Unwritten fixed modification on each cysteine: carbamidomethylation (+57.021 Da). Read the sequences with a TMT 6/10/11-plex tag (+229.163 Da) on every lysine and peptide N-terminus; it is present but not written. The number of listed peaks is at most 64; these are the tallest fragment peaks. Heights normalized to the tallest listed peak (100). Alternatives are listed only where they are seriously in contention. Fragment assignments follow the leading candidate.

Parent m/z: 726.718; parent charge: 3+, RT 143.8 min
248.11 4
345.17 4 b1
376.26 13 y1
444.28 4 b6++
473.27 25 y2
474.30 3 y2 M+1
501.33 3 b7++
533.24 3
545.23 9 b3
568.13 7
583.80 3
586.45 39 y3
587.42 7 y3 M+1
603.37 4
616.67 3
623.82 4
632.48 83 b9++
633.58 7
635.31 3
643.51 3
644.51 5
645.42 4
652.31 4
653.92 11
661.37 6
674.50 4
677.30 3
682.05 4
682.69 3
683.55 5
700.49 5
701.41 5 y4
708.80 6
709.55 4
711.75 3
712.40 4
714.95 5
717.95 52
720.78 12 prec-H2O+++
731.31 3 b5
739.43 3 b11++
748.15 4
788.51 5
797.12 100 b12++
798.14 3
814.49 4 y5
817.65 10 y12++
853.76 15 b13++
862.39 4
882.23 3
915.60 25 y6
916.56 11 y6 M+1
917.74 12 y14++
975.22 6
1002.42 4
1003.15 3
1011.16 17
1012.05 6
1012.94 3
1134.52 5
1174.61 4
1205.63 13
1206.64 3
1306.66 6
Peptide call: DAEADRNFDTLDLPK 0.99
Mods: only the fixed ones
Elemental formula: C89[13C]8H154N22[15N]2O32
Theoretical neutral mass: 2177.1370 Da
Matched intensity: 60%
Cleavages seen: 11 of 14
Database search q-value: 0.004
Order taken from the database: A2-E3, A4-D5, F8-D9

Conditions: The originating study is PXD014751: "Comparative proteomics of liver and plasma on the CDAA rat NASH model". Source species: Rattus norvegicus. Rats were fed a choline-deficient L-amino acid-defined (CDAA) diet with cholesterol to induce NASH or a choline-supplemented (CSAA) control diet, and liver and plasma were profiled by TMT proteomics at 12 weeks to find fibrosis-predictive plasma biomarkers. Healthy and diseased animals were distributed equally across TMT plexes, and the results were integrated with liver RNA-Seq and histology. Conditions of this sample: strain: Han Wistar (RjHan:WI); time: 12 weeks on diet; diet: CDAA and CSAA animals mixed in one TMT plex. The digesting enzyme was trypsin. Measured on Orbitrap Fusion Lumos (CID). Fragment m/z values are accurate only to about 0.5.